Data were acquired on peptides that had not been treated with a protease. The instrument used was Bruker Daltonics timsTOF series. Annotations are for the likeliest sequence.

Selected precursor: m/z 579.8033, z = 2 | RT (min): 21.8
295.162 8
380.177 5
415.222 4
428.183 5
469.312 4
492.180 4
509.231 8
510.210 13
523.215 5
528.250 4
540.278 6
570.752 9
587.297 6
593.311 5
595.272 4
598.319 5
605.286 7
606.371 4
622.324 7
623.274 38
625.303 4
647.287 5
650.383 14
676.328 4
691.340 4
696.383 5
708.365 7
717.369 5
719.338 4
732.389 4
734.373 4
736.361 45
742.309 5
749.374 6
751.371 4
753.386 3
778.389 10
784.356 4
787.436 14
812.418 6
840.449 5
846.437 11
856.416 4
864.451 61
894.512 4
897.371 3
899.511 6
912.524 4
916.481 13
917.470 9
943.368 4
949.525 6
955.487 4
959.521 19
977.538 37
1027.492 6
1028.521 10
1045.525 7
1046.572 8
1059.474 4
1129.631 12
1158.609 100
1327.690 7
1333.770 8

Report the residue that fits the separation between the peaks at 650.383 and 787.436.
Here the gap is 137.053, a match for histidine (H) with its residue mass of 137.059.

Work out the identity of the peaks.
{"y2": 295.162, "int. NIKI": 469.312, "b4": 509.231, "a5": 595.272, "b5": 623.274, "y5": 650.383, "a6": 708.365, "b6-NH3": 719.338, "b6": 736.361, "y6": 787.436, "b7-H2O": 846.437, "b7": 864.451, "y7": 916.481, "y7 isotope": 917.470, "b8-H2O": 959.521, "b8": 977.538, "y8": 1045.525, "parent": 1158.609}

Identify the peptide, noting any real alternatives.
{"IEEHNIKIY": "99%"}